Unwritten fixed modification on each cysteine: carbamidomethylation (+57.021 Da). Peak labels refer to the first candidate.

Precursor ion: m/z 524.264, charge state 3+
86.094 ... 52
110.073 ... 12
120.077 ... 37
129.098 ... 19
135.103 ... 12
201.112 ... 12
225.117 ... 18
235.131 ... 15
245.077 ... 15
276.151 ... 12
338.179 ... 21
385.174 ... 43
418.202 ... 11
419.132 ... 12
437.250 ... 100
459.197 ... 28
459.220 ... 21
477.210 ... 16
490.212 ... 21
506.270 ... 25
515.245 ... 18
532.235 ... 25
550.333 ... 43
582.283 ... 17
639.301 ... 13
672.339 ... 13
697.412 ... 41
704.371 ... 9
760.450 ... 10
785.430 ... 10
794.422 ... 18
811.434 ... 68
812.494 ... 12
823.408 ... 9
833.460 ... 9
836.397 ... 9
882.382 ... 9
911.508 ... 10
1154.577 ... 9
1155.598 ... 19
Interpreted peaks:
y2 338.18
y3 437.25
y4 550.33
y5 697.41
y6 811.43
y9 1154.58
b5 532.24
y6-NH3 794.42
DE internal 245.08
immonium L/I 86.09
Call: [Acetyl]-SISSDEVNFLVYR
Estimated confidence: confident
Molecular formula: C70H107N17O24
Calculated mass: 1569.7675 Da
Explained intensity: 45%
Bond coverage: 7 of 12
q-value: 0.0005
From protein: F-box-like/WD repeat-containing protein TBL1XR1 (TBL1XR1, Q9BZK7)
Location: 2-14
Protein's organism: Homo sapiens
Measured neutral mass: 1569.770 Da

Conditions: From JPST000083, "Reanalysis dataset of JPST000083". The sample was obtained from Homo sapiens. The proteins underwent trypsin digestion. What were the spectra measured on? TripleTOF 5600.